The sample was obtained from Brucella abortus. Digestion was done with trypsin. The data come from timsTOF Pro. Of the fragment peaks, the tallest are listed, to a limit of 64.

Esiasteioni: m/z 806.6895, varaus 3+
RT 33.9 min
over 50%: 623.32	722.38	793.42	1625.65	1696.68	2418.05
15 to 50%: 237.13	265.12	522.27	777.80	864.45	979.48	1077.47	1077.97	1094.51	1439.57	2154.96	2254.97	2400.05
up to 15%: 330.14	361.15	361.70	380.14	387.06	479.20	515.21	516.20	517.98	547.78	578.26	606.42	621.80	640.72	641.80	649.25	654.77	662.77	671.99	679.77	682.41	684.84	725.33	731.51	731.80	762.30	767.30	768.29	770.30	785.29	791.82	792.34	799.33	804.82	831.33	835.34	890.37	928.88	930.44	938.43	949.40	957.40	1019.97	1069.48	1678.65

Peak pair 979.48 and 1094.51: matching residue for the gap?
gap=115.03; residue=aspartate (D); residue mass=115.03

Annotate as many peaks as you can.
522.27 is y4; 623.32 is y5 +T; 722.38 is y6 +V; 361.70 is y6++; 793.42 is y7 +A; 864.45 is y8 +A; 979.48 is y9 +D; 1094.51 is y10 +D; 938.43 is y17++; 1019.97 is y18++ +Y; 1077.47 is y19++ +D; 2254.97 is y20 +T; 265.12 is b2 +YT; 380.14 is b3 +D; 957.40 is b8; 479.20 is b8++; 662.77 is b11++ +YGF; 1439.57 is b12 +D; 777.80 is b13++ +D; 1625.65 is b14 +A; 1696.68 is b15 +A; 804.82 is b14-NH3++; 1678.65 is b15-H2O; 237.13 is a2; 2418.05 is prec; 330.14 is int. TNN; 1077.97 is y19++ M+1

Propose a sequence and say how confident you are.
{"YTDYGNKDYGFDDAAVTNNFK": "very strong"}

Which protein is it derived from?
Outer membrane protein, hypothetical (BruAb1_0116, F8WJU4), residues 196 to 216.

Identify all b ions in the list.
b2, b3, b8, b11, b12, b13, b14 and b15.

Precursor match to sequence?
The error is +0.8 ppm relative to the theoretical m/z of 806.6889.

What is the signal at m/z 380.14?
That peak, m/z 380.14, is b3: the first 3 residues (YTD), charge 1+.